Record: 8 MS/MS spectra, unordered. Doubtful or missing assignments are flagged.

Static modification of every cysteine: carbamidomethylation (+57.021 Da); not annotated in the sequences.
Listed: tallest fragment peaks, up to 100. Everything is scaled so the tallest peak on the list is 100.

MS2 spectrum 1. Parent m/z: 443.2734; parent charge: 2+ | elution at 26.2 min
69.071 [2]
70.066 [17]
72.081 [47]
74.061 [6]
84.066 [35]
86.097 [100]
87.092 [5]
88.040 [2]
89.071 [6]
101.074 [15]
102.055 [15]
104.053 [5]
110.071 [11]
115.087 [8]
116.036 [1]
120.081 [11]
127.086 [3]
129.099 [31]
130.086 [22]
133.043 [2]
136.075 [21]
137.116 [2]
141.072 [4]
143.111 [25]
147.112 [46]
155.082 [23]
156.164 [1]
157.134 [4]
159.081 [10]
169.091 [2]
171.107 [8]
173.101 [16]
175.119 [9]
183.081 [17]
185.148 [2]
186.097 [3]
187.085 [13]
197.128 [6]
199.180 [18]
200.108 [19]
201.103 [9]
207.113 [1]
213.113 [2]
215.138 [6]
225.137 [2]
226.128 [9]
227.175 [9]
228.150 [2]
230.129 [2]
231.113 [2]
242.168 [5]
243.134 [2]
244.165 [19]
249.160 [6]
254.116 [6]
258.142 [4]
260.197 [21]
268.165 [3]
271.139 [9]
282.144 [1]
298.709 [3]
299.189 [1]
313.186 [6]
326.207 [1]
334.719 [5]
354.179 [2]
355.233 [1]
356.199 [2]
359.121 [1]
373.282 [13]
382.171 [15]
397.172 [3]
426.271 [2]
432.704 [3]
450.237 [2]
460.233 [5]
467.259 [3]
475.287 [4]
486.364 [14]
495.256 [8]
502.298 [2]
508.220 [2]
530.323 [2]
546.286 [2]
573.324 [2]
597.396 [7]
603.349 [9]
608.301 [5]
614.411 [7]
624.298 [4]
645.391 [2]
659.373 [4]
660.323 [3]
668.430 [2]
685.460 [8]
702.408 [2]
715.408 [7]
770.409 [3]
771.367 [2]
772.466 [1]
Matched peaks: 147.112 y1, 260.197 y2, 373.282 y3, 486.364 y4, 685.460 y6, 130.086 y1-NH3, 597.396 y5-NH3, 668.430 y6-NH3, 334.719 y6-NH3 2+, 254.116 b3-H2O, 382.171 b4-H2O, 495.256 b5-H2O, 102.055 a1, 271.139 internal AAQ, 313.186 internal AQI, 355.233 internal QII, 426.271 internal AQII, 86.097 immonium L/I
Possible identities:
1. EAAQIIIK	90%
Theoretical neutral mass: 884.5331 Da
Order not fixed by the main ion series: E1-A2, A3-Q4

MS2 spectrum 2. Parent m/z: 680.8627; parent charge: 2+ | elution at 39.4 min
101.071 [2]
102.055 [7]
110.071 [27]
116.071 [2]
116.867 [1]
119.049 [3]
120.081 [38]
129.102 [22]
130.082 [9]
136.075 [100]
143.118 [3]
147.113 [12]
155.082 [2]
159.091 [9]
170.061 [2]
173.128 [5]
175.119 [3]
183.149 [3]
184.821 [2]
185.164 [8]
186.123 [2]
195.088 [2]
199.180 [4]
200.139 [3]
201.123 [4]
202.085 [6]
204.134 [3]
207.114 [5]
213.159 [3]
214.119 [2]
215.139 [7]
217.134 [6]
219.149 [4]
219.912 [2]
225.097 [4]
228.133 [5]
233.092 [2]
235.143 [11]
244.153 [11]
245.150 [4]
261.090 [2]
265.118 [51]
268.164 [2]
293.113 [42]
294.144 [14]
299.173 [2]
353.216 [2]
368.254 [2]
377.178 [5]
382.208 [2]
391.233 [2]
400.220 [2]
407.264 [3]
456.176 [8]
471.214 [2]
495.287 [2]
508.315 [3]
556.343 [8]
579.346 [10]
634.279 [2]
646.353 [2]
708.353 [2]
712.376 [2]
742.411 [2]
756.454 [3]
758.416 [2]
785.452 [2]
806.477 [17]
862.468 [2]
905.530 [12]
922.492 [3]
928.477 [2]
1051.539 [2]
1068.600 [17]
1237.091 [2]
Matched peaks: -
Possible identities: no peptide assigned

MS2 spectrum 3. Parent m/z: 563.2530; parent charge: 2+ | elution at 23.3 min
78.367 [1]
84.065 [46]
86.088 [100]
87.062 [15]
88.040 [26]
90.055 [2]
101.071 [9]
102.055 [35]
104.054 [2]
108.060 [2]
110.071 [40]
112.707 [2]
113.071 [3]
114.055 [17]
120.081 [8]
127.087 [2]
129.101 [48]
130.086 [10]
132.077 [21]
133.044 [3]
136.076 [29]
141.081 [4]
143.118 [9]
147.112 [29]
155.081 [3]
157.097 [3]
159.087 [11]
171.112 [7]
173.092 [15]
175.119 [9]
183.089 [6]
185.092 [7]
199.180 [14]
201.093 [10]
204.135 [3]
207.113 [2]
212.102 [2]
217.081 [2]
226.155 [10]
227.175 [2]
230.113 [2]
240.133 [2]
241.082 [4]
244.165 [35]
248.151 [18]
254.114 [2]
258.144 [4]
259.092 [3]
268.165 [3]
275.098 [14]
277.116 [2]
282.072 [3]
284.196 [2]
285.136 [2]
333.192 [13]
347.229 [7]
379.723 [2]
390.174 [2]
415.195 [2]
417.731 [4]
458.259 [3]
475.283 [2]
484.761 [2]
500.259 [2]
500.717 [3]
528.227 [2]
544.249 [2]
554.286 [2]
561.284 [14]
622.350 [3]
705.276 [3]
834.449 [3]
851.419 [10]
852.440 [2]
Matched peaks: -
Possible identities: no confident match

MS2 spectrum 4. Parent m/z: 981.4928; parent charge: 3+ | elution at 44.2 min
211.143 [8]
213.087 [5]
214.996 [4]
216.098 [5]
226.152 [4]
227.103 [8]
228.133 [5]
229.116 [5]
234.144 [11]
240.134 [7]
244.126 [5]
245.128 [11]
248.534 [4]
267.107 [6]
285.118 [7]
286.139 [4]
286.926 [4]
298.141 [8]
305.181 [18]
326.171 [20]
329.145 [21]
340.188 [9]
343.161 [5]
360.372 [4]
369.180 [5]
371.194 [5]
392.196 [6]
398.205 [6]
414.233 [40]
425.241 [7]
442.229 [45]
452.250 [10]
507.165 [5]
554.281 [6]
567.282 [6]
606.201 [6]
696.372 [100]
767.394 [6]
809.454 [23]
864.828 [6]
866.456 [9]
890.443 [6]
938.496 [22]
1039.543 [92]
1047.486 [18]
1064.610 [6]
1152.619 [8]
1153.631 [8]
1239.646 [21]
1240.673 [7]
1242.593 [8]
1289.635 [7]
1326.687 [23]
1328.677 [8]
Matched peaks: -
Possible identities: not identified

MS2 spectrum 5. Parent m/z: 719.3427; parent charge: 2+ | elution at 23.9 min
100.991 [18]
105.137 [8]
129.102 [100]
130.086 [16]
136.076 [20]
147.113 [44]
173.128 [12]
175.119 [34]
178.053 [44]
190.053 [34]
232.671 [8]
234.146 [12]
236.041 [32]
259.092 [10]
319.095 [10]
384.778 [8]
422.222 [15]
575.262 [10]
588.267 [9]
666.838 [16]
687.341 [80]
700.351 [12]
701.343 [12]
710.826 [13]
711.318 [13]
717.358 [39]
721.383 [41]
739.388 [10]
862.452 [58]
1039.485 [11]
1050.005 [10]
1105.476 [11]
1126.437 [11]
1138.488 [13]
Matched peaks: -
Possible identities: unidentified

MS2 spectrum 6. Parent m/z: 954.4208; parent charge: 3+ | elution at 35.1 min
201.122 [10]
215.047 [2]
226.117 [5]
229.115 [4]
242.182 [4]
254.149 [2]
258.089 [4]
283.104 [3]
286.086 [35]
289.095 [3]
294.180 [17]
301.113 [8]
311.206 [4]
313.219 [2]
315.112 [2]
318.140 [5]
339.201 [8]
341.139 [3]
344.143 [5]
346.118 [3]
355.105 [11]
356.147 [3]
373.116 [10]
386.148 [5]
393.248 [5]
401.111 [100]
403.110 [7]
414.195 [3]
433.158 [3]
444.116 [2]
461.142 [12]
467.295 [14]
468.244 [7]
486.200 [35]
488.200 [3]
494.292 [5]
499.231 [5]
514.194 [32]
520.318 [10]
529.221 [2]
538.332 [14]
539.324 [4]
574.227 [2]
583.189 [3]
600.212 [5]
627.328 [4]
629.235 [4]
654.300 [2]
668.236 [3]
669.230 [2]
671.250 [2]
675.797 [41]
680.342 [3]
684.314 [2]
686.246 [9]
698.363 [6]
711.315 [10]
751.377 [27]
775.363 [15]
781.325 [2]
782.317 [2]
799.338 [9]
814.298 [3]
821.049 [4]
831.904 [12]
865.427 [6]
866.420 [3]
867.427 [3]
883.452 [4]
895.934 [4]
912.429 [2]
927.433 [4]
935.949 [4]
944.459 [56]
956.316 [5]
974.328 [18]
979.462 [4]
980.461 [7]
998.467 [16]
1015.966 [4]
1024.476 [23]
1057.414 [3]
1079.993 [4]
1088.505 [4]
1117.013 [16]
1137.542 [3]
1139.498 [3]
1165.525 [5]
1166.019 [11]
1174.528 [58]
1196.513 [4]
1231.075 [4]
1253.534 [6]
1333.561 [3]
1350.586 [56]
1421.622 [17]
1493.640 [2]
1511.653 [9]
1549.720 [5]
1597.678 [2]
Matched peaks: -
Possible identities: none found

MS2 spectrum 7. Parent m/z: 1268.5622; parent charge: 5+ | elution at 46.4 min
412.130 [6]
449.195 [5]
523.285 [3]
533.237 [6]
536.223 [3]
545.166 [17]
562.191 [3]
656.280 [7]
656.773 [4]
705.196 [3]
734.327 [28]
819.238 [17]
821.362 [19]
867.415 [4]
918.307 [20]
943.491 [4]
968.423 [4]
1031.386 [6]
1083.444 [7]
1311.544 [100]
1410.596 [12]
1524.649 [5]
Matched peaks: -
Possible identities: no peptide assigned

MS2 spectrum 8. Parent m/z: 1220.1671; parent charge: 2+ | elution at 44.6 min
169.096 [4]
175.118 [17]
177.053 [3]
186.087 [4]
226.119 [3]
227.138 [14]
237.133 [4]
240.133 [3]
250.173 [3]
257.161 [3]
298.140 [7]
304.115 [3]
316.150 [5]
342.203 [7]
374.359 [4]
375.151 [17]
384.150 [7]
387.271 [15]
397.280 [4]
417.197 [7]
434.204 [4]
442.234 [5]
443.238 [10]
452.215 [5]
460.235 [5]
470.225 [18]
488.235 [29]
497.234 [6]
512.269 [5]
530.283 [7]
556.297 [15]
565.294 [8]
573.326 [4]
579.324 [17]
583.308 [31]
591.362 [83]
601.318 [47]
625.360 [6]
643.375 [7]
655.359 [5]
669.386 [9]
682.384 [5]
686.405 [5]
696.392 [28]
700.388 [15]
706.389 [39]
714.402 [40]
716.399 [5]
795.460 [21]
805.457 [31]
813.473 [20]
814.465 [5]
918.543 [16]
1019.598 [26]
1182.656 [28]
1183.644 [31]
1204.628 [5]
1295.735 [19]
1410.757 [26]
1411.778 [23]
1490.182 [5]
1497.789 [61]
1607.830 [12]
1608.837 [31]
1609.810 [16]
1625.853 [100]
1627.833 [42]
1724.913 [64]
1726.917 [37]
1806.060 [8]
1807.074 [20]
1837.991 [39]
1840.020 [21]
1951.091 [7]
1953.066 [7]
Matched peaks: -
Possible identities: unknown

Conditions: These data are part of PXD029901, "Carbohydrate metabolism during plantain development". Organism: Musa AAB Group. Recorded for this sample: material: fruit pulp; extract: phenol extraction, ammonium acetate precipitation, tryptic digest. Cleaved with trypsin. The spectra were recorded on Q Exactive.